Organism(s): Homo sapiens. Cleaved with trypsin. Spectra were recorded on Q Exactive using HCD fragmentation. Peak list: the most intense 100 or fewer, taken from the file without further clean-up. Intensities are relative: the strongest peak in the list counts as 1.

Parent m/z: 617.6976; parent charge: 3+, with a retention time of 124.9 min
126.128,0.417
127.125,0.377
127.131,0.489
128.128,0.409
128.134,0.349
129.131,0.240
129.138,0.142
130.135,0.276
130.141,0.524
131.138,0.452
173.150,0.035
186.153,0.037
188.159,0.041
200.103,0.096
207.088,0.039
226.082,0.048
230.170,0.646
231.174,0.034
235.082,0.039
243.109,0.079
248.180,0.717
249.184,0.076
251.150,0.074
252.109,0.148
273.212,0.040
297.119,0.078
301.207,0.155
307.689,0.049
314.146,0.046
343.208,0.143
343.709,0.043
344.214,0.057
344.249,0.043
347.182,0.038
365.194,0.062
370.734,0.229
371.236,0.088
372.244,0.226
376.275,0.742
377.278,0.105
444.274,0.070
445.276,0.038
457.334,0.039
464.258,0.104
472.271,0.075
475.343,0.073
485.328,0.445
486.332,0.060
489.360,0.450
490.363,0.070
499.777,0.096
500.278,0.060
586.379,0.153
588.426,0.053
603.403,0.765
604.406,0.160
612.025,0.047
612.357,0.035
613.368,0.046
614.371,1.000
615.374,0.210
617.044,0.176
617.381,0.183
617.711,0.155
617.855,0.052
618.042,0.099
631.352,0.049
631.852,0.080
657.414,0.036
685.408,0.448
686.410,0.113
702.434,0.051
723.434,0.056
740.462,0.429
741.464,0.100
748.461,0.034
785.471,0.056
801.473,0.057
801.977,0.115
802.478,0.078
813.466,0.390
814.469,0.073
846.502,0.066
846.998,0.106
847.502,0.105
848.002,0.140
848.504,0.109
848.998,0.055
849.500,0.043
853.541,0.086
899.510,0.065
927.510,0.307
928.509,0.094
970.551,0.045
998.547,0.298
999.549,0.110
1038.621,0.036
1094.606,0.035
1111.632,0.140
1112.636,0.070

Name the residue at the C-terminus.
Lysine, i.e. K.

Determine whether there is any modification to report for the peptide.
Yes, a TMT 6/10/11-plex tag on the N-terminus and a TMT 6/10/11-plex tag on K13.

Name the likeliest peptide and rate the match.
[+229.1629]-AALEAQNALHNIK[+229.1629]
Conf.: high
Could also be: n/a

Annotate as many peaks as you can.
- reporter, 126.128
- reporter, 127.125
- reporter, 127.131
- reporter, 128.128
- reporter, 128.134
- reporter, 129.131
- reporter, 129.138
- reporter, 130.135
- reporter, 130.141
- reporter, 131.138
- internal AQ, 200.103
- whole tag, 230.170
- whole tag iso1, 231.174
- internal QN, 243.109
- internal LH, 251.150
- internal HN, 252.109
- a(1), 273.212
- b(1), 301.207
- internal AQN, 314.146
- a(2), 344.249
- internal LHN, 365.194
- y(4) 2+, 370.734
- y(4) 2+ iso1, 371.236
- b(2), 372.244
- y(1), 376.275
- y(1) iso1, 377.278
- a(3), 457.334
- b(3), 485.328
- b(3) iso1, 486.332
- y(2), 489.360
- y(2) iso1, 490.363
- y(3)-NH3, 586.379
- y(3), 603.403
- y(3) iso1, 604.406
- precursor-NH3 3+, 612.025
- precursor-NH3 3+ iso1, 612.357
- b(4), 614.371
- b(4) iso1, 615.374
- a(5), 657.414
- b(5), 685.408
- b(5) iso1, 686.410
- y(4)-NH3, 723.434
- y(4), 740.462
- y(4) iso1, 741.464
- a(6), 785.471
- b(6), 813.466
- b(6) iso1, 814.469
- y(5), 853.541
- a(7), 899.510
- b(7), 927.510
- b(7) iso1, 928.509
- a(8), 970.551
- b(8), 998.547
- b(8) iso1, 999.549
- y(7), 1038.621
- b(9)-NH3, 1094.606
- b(9), 1111.632
- b(9) iso1, 1112.636

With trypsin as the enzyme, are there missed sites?
Zero.

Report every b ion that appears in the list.
b1, b2, b3, b4, b5, b6, b7, b8 and b9.